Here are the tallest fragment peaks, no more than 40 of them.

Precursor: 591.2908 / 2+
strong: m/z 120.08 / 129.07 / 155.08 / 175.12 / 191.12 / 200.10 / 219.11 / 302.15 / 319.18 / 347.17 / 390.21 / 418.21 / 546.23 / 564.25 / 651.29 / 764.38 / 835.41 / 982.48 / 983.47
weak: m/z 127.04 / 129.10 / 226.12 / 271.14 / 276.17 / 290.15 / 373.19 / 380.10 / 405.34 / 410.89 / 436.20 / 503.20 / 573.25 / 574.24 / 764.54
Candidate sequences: {"GAAFAISQC[Carbamidomethyl]TR": "99%"}
Mods: carbamidomethylation on C9; Calculated monoisotopic mass: 1180.5659 Da; Backbone bonds with an ion: 9 of 10; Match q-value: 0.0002; Protein: DNA, SC102 (AO090102000139, Q2UB25); Residues: 311-321; Precursor neutral mass: 1180.567 Da; Order not shown by the fragments: G1-A2
Ion assignments:
- y1, 175.12
- y2, 276.17
- y3, 436.20
- y4, 564.25
- y5, 651.29
- y6, 764.38
- y7, 835.41
- y8, 982.48
- b2, 129.07
- b3, 200.10
- b4, 347.17
- b5, 418.21
- a4, 319.18
- a5, 390.21
- internal AF-CO, 191.12
- internal AF, 219.11
- internal AAF, 290.15
- imm. F, 120.08

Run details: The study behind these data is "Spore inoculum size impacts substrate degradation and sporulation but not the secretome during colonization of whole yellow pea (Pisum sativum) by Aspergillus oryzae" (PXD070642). Organisms in this study: Lathyrus oleraceus and Aspergillus oryzae RIB40. The sample: material: aqueous extract of colonized pea; time: 7 days; medium: whole yellow pea (solid-state fermentation). The digestion used trypsin. Analysis was carried out on Orbitrap Exploris 480.